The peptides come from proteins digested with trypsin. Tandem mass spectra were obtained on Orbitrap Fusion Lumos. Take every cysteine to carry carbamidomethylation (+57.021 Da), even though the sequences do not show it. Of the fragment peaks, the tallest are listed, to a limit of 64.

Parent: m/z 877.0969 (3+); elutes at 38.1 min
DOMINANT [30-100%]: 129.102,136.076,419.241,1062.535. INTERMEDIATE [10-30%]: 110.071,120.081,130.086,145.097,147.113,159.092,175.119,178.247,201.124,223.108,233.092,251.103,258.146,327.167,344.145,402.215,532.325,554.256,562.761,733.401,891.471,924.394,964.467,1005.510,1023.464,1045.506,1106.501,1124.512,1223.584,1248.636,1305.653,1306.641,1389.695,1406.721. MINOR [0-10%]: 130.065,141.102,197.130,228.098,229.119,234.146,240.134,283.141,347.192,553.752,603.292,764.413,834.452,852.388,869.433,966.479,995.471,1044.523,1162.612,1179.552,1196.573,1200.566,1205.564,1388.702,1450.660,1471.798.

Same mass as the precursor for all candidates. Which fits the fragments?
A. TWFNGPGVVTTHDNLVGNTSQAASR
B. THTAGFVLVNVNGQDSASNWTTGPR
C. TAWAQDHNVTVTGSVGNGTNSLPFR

Candidate C. Looking at matched b and y ions, we get 1 for A, 3 for B and 15 for C.

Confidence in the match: 0.99
Labelled peaks: 175.119 = y1 +R, 419.241 = y3 +PF, 532.325 = y4 +L, 733.401 = y6 +NS, 834.452 = y7 +T, 891.471 = y8 +G, 1005.510 = y9 +N, 1062.535 = y10 +G, 1248.636 = y12 +SV, 1305.653 = y13 +G, 924.394 = b8, 1023.464 = b9 +V, 1124.512 = b10 +T, 562.761 = b10^2+, 1223.584 = b11 +V, 402.215 = y3-17, 1044.523 = y10-18, 1045.506 = y10-17, 1388.702 = y14-18, 1106.501 = b10-18, 553.752 = b10-18^2+, 1205.564 = b11-18, 603.292 = b11-18^2+, 1450.660 = b14-18, 145.097 = a2, 995.471 = a9, 201.124 = internal-VT, 240.134 = internal-VTG-18, 258.146 = internal-VTG, 110.071 = immonium H, 120.081 = immonium F, 159.092 = immonium W, 1389.695 = y14-18 M+1